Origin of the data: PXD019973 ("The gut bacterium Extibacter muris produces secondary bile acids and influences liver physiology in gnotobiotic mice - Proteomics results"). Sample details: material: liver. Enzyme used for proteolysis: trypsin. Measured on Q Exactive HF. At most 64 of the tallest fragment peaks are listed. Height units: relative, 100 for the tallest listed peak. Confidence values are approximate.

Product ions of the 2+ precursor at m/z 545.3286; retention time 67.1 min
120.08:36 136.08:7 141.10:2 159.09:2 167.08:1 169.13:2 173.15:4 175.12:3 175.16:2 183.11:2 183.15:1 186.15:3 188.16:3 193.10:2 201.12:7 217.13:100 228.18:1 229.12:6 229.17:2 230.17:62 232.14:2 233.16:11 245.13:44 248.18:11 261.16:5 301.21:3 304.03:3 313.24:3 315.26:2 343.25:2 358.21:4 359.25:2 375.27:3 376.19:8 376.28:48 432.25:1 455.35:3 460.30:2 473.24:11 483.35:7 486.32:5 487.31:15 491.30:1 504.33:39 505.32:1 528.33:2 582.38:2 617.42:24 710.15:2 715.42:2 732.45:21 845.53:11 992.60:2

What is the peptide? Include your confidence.
PFLDIQK[TMT6plex], confident, 99%

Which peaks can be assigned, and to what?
{"imm. F": 120.08, "int LD-CO": 201.12, "a2": 217.13, "int LD": 229.12, "tag ion": 230.17, "int FL-CO": 233.16, "b2": 245.13, "int FL": 261.16, "b3": 358.21, "y1-NH3": 359.25, "int FLD": 376.19, "y1": 376.28, "b4": 473.24, "y2-H2O": 486.32, "y2-NH3": 487.31, "y2": 504.33, "y3": 617.42, "y4-NH3": 715.42, "y4": 732.45, "y5": 845.53, "y6": 992.60}

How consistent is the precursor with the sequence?
The m/z should be 545.3289 in theory, so the error is -0.6 ppm.

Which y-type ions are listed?
y1, y2, y3, y4, y5 and y6.

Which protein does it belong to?
NADH dehydrogenase [ubiquinone] iron-sulfur protein 5 (Ndufs5, Q99LY9), residues 2 to 8.